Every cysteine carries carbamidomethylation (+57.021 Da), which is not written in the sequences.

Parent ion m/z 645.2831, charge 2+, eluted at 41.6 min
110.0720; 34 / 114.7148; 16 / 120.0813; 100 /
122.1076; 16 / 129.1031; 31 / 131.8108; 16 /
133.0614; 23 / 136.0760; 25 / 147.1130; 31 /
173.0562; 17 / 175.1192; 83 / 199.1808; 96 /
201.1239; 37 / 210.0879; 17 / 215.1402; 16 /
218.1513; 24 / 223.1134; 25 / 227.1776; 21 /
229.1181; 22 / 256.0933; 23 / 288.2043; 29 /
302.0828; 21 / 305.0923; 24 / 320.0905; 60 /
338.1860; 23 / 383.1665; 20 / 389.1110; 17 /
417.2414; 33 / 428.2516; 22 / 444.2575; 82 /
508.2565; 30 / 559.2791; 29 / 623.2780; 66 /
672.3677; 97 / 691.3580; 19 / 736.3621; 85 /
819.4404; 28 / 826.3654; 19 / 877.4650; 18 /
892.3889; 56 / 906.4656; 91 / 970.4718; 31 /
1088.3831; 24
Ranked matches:
* DGM(+15.99)SFLDM(+15.99)SVR: 0.99
Modified residues: oxidation on M3 and oxidation on M8
Error: +6.9 ppm
Explained intensity: 52%
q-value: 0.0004
Fragment matches: [(120.0813, "immonium F"), (173.0562, "b2"), (175.1192, "y1"), (256.0933, "b3-CH4SO"), (302.0828, "b3-H2O"), (320.0905, "b3"), (389.1110, "b4-H2O"), (444.2575, "y4-CH4SO"), (508.2565, "y4"), (623.2780, "y5"), (672.3677, "y6-CH4SO"), (736.3621, "y6"), (819.4404, "y7-CH4SO"), (906.4656, "y8-CH4SO"), (970.4718, "y8")]

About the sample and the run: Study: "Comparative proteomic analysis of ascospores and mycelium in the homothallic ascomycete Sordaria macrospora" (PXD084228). The sample is from Sordaria macrospora. Sample details: genotype: wild type; medium: SWG medium. Digestion: trypsin. Instrument = Q Exactive HF; fragmentation = HCD.